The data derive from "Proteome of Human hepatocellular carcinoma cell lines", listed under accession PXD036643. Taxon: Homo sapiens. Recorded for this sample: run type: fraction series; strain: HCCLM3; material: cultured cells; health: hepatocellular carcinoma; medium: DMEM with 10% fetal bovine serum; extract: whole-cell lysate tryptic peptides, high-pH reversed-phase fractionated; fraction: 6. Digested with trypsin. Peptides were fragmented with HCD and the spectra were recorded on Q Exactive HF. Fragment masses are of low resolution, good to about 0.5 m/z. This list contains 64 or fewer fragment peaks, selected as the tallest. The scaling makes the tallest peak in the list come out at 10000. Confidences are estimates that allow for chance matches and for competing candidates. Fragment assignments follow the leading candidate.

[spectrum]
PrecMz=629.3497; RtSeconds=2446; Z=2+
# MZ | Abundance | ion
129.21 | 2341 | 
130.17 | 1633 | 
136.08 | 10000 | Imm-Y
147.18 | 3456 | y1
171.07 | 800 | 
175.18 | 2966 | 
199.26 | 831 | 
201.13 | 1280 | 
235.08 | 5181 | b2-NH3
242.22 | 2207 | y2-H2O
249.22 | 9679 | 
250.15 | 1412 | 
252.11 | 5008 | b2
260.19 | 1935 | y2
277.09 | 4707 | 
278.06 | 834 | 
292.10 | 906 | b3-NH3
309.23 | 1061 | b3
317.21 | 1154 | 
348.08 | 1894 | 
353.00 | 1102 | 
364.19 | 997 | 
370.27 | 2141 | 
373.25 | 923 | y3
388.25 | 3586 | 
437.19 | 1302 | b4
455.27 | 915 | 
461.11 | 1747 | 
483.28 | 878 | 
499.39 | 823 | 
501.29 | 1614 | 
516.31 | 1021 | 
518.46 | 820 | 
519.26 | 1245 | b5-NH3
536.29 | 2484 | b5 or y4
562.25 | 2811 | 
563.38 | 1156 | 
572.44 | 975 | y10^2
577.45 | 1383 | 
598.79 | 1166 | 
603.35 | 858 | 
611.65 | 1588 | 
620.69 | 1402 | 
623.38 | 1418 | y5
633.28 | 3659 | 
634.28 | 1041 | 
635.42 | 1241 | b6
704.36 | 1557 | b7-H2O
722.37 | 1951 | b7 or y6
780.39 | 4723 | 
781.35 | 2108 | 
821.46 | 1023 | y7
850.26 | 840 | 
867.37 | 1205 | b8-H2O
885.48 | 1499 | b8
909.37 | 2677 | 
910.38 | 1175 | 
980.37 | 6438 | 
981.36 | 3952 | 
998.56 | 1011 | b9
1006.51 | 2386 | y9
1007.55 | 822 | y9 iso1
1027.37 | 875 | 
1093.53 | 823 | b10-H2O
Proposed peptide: NHGQVVSYLLK
Assignment confidence: 99%
Theoretical neutral mass: 1256.6877 Da
Mass error: -2.3 ppm
Matched intensity: 38%
Backbone bonds with an ion: 8 of 10
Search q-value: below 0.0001
Protein match: Ankyrin repeat domain-containing protein 40 (ANKRD40, Q6AI12)
Residues: 55-65
Species: Homo sapiens
Order not fixed by the main ion series: S7-Y8